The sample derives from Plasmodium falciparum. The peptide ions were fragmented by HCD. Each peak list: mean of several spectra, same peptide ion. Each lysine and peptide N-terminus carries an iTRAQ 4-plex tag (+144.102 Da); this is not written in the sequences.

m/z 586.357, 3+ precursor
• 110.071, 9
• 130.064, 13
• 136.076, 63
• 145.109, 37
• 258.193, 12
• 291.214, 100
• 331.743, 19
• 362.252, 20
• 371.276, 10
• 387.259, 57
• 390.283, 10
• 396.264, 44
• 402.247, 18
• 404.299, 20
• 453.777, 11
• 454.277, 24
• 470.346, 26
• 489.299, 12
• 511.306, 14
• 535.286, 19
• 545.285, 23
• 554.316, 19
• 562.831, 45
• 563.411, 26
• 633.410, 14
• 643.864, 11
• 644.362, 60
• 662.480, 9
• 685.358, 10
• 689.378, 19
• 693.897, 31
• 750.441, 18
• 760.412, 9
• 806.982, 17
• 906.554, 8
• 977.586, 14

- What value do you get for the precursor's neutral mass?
  1756.049 Da. Working: subtract the proton mass 1.00728 from the m/z, then multiply by 3.

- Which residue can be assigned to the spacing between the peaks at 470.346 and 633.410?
  The gap equals 163.064 and corresponds to tyrosine (Y), which has a residue mass of 163.063.

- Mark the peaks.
  * 136.076 = immonium Y
* 145.109 = cleaved tag
* 258.193 = b1
* 291.214 = y1
* 331.743 = y3(2+)
* 371.276 = b2
* 387.259 = y4-18(2+)
* 396.264 = y4(2+)
* 453.777 = y5(2+)
* 470.346 = b3
* 489.299 = y6(2+)
* 554.316 = y7-17(2+)
* 562.831 = y7(2+)
* 563.411 = y2
* 633.410 = b4
* 644.362 = y8(2+)
* 662.480 = y3
* 693.897 = y9(2+)
* 750.441 = y10(2+)
* 906.554 = y5
* 977.586 = y6

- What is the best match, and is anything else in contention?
  IIVYFADEVKK - 0.99

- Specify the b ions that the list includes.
  b1, b2, b3 and b4.